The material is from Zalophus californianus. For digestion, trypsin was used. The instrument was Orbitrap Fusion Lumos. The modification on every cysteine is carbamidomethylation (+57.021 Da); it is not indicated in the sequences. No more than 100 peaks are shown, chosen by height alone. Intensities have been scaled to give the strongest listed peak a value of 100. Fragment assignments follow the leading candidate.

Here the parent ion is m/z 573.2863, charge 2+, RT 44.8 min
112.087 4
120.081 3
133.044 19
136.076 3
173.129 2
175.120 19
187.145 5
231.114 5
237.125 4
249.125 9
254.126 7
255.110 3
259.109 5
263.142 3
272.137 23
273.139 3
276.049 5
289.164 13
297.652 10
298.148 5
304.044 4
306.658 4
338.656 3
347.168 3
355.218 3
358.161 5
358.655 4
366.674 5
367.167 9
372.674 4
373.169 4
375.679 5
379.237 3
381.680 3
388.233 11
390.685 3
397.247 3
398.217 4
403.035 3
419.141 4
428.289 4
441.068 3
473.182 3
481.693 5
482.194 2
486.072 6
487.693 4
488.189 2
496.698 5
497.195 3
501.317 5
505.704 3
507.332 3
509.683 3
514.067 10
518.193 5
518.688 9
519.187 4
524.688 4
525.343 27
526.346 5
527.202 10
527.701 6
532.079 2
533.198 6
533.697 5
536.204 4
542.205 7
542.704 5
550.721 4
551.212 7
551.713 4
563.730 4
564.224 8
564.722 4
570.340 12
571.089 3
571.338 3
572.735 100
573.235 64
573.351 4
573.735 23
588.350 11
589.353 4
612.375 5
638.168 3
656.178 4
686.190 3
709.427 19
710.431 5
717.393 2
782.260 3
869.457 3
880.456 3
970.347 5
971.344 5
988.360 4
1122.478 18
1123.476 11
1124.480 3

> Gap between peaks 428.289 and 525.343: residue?
For a gap of 97.054, the match is proline (P), with residue mass 97.053.

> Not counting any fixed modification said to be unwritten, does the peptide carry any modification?
No modification to report.

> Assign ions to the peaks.
y4 428.289
y5 +P 525.343
y6 +S 612.375
y7 +P 709.427
y7++ 355.218
y8 +C 869.457
b2-H2O 259.109
b3-H2O 419.141
a2 249.125
imm F 120.081
imm C(cam) 133.044
y5 iso1 526.346
y7 iso1 710.431

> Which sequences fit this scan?
EFCPSPPALK
Confidence in the match: 99%
Not ruled out: n/a

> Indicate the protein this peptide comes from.
Complement component C7 (C7, A0A6J2E426), residues 569 to 578.